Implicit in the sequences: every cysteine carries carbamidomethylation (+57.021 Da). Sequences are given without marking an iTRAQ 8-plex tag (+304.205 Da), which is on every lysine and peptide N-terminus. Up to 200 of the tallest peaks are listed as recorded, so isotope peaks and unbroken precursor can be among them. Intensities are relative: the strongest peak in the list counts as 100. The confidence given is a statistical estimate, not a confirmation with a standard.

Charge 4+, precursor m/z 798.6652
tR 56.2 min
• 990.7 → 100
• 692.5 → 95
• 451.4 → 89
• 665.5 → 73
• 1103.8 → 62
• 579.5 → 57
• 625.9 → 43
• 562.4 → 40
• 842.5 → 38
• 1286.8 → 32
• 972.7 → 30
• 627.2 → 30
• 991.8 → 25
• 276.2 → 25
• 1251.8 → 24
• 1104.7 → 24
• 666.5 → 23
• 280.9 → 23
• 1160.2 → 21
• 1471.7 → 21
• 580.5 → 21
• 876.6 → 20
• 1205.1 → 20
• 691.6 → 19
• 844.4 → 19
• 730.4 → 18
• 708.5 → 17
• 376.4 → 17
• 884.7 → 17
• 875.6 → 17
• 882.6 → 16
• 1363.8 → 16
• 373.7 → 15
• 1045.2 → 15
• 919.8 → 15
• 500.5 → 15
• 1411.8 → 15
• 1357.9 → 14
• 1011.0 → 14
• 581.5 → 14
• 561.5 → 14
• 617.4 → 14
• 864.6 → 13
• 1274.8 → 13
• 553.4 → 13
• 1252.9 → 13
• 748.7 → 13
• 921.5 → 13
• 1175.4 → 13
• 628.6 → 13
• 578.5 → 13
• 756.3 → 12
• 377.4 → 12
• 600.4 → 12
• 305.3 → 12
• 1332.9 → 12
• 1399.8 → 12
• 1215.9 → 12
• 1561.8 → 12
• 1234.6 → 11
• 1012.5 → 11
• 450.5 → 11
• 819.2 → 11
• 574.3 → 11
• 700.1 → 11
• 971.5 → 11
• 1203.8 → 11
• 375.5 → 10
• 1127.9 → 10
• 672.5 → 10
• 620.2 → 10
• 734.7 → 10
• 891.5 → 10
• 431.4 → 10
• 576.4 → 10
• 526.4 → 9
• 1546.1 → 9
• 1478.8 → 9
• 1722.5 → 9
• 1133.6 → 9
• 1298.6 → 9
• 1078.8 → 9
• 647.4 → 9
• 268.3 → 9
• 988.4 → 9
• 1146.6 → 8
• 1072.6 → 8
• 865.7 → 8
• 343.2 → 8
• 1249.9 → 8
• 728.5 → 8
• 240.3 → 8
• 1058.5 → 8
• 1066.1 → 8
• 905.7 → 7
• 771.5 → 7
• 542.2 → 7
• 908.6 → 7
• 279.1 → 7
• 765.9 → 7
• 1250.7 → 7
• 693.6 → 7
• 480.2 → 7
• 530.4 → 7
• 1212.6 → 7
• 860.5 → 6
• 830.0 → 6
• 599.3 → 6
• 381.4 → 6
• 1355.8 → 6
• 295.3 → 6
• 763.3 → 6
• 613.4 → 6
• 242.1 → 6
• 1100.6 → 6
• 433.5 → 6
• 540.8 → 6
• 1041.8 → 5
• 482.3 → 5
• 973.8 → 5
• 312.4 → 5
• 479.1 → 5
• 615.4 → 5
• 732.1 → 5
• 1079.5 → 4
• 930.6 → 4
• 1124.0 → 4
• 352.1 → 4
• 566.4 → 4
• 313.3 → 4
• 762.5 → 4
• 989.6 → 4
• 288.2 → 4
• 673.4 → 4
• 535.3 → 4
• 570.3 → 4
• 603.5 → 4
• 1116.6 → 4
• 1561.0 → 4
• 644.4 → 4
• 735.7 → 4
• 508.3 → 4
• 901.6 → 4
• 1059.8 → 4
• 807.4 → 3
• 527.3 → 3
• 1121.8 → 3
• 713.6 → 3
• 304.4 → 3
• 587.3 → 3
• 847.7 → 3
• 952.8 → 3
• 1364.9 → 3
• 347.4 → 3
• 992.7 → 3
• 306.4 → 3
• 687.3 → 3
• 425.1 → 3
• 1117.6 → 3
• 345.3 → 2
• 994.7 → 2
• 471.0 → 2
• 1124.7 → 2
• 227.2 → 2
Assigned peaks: 451.4 y_1+ +K | 579.5 y_2+ +Q | 692.5 y_3+ +I | 991.8 y_6+ +EAV | 1078.8 y_7+ +S | 1363.8 y_10+ +GDI | 732.1 y_11++ +V | 891.5 y_14++ +GDF | 971.5 y_15++ +C | 1045.2 y_16++ +F | 1215.9 y_19++ +IDL | 376.4 b_1+ +A | 578.5 b_3+ +SD | 665.5 b_4+ +S | 762.5 b_5+ +P | 875.6 b_6+ +I | 990.7 b_7+ +D | 1103.8 b_8+ +L | 625.9 b_9++ +F | 561.5 y_2-H2O+ | 972.7 b_7-H2O+ | 580.5 y_2+ iso1 | 666.5 b_4+ iso1 | 693.6 y_3+ iso1 | 992.7 y_6+ iso1 | 1104.7 b_8+ iso1 | 1364.9 y_10+ iso1
Proposed peptide: ASDSPIDLFCGDFVGDISEAVIQK, probability 0.99
PTMs: only the fixed ones | Molecular formula: C127[13C]14H223N33[15N]2O46S | Theoretical neutral mass: 3190.6318 Da | Protein: Guanine deaminase (Gda, Q9WTT6) | Position in protein: 404-427 | Precursor neutral mass: 3190.632 Da

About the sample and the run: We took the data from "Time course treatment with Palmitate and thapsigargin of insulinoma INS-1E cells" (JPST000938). The biological source of the sample is Rattus rattus. Recorded for this sample: material: INS-1E insulinoma cells; strain: INS-1E. Enzymatic digestion was performed using trypsin. The measurements used LTQ Orbitrap Velos as the mass spectrometer and CID for fragmentation. The fragment scans are low resolution (about ±0.5 m/z).